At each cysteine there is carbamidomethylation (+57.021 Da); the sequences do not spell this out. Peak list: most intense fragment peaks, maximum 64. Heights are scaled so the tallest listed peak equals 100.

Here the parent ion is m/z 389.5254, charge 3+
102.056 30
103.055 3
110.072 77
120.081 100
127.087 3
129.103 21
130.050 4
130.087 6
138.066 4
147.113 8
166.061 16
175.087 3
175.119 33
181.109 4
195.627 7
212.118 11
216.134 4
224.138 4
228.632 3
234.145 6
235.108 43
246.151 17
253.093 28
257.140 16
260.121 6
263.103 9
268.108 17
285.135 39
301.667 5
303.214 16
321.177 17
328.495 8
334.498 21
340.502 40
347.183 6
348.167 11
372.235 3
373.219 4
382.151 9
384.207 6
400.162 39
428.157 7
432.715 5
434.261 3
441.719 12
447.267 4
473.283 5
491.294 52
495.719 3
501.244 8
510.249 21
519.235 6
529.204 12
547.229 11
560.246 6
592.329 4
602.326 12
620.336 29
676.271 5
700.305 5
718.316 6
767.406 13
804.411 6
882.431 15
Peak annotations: y1 +R (175.119) | y2 +K (303.214) | y3^2+ +S (195.627) | y4 +T (491.294) | y4^2+ (246.151) | y5 +E (620.336) | y6 +F (767.406) | y6^2+ (384.207) | y7 +D (882.431) | y7^2+ (441.719) | y8^2+ +H (510.249) | y8^3+ (340.502) | b2 +FH (285.135) | b3 +D (400.162) | b4 +F (547.229) | b5 +E (676.271) | y3-H2O (372.235) | y3-NH3 (373.219) | y4-H2O (473.283) | y5-H2O (602.326) | y5-H2O^2+ (301.667) | y7-H2O^2+ (432.715) | y8-H2O^2+ (501.244) | b3-H2O (382.151) | a2 (257.140) | a4 (519.235) | SK internal (216.134) | DF-CO internal (235.108) | HD internal (253.093) | DF internal (263.103) | HDFE internal (529.204) | immonium E (102.056) | immonium H (110.072) | immonium F (120.081)
Peptide: FHDFETSKR, probability 99%
Modifications: none; Chemical formula: C52H75N15O16; Monoisotopic mass: 1165.5516 Da; Mass error: +2.4 ppm; Backbone bonds with an ion: 8 of 8; Source protein: Major antigen-like (LOC116302485, A0A6P8ILG1); Position in protein: 2479-2487; Neutral mass: 1165.554 Da; Specificity: one end was not made by the enzyme; Order not shown by the fragments: none

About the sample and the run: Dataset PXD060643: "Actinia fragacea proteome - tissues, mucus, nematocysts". The sample derives from Actinia fragacea. Sample conditions: extract: SDT buffer protein extract, trypsin digest. Proteins were proteolysed with trypsin. Peptides were fragmented with HCD and the spectra were recorded on Q Exactive HF.